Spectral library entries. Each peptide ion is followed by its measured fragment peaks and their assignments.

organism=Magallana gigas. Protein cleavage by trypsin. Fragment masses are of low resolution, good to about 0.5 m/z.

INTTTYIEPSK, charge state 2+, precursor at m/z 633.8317
213.24  3.16
228.17  4.77 "b2"
331.28  8.45 "y3"
442.33  3.43
460.26  10.35 "y4"
502.52  13.85
503.36  4.40
511.35  3.32
513.38  4.25
518.30  3.11
519.29  3.10
526.96  20.57
527.90  8.63
573.32  7.00 "y5"
577.43  2.85
581.40  3.58
588.40  3.86
589.36  3.14
598.18  4.11
598.99  4.62
601.07  3.83
603.01  7.99
606.60  5.07
607.47  5.55
615.58  26.61
616.38  22.51
617.32  2.84
621.80  6.61
624.72  100.00 "precursor-H2O++"
625.39  49.22
677.21  2.97 "b6-NH3"
687.46  2.81
736.35  7.93 "y6"
737.41  4.98
766.30  2.87
789.38  3.55 "b7-H2O"
790.41  3.83 "b7-NH3"
796.43  2.86
797.49  2.81
807.46  4.63 "b7"
819.45  2.87 "y7-H2O"
828.62  7.06
837.35  10.52 "y7"
838.43  4.25 "y7 M+1"
840.45  6.13
841.48  3.27
842.74  5.42
843.51  6.68
853.35  3.63
864.49  2.85
867.16  4.07
876.44  3.31
918.46  3.34 "b8-H2O"
919.38  3.72 "b8-NH3"
936.45  5.42 "b8"
938.42  6.99 "y8"
939.46  6.39
940.39  8.39
941.33  3.74
960.44  4.03
1039.49  17.88 "y9"
1040.47  7.37 "y9 M+1"
1053.37  7.59
1054.40  3.21
Match confidence: 0.99

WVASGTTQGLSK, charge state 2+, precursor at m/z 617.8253
196.12  2.58
213.16  3.23
234.25  4.79 "y2"
241.21  13.65
258.27  28.61 "a2"
259.23  3.72
286.23  24.90 "b2"
287.32  3.87
356.28  2.67
357.30  9.64 "b3"
358.41  3.20 "b3 M+1"
376.34  3.20
381.32  2.90
390.89  2.64
404.39  5.86 "y4"
426.29  3.37 "b4-H2O"
444.45  4.61 "b4"
452.28  13.42
469.32  5.71
470.36  9.49
475.44  3.69 "y10++"
487.24  13.59
489.36  3.92
501.32  2.84 "b5"
532.45  2.93 "y5"
578.04  2.63
581.74  6.76
582.48  8.56
583.35  6.29
585.36  5.85
586.08  2.77
587.33  3.90
591.39  4.86
593.38  2.96
595.60  2.64
596.48  3.21
599.53  12.51
600.48  63.13
601.41  5.80
602.42  4.60 "b6"
605.84  9.43
608.16  13.32
609.08  73.49 "precursor-H2O++"
609.85  6.40
611.12  6.00
633.40  3.92 "y6"
689.02  4.03
689.72  2.81
734.57  6.14 "y7"
754.50  3.35
770.63  4.42
780.48  3.10
791.53  16.75 "y8"
792.46  5.35 "y8 M+1"
811.54  3.98
878.53  26.73 "y9"
879.51  9.37 "y9 M+1"
931.57  6.74 "y10-H2O"
932.49  4.07
949.54  100.00 "y10"
950.58  45.07 "y10 M+1"
1001.54  5.22 "b10"
1060.65  3.36 "a11"
1061.51  3.02
Match confidence: 0.99

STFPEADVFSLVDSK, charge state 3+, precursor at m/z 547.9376
318.23  15.34
349.27  19.85 "y3"
398.26  42.21 "y7++"
398.92  12.82
424.35  29.27 "b8++"
436.33  21.96
448.22  91.36 "y4"
474.49  13.17
479.41  25.29
487.40  15.52
488.58  18.21
494.49  12.52
497.70  30.20 "b9++"
498.38  11.18
503.25  14.93
504.13  14.51
512.30  18.68
513.17  12.47
518.33  11.42
519.30  11.54
525.33  16.04
526.40  13.23
529.10  57.96
530.16  79.35
531.30  35.89
532.19  25.12
532.87  15.34
535.90  75.39
538.10  43.38
538.70  31.49
539.35  23.95
540.84  15.05 "y10++"
561.35  33.96 "y5"
562.37  13.35 "y5 M+1"
567.07  16.10
588.71  70.07
589.34  20.90
594.51  18.80
597.84  26.17 "b11++"
626.69  18.97
627.55  16.46
630.53  11.88
644.98  55.62
647.51  39.58 "b12++"
648.43  88.62 "y6"
649.58  11.71 "y6 M+1"
653.94  59.23 "y12++"
668.31  18.44
680.71  15.52
681.53  39.70
682.42  11.42
684.24  64.75
685.02  44.60
718.55  44.97
727.50  73.73 "y13++"
741.07  100.00
742.05  21.61
748.33  43.43 "b7 or b14++"
769.21  26.59
770.05  29.15
777.48  13.00
795.46  56.59 "y7"
847.36  52.44 "b8"
1063.50  11.36 "b10-H2O or y10-NH3"
Match confidence: 0.99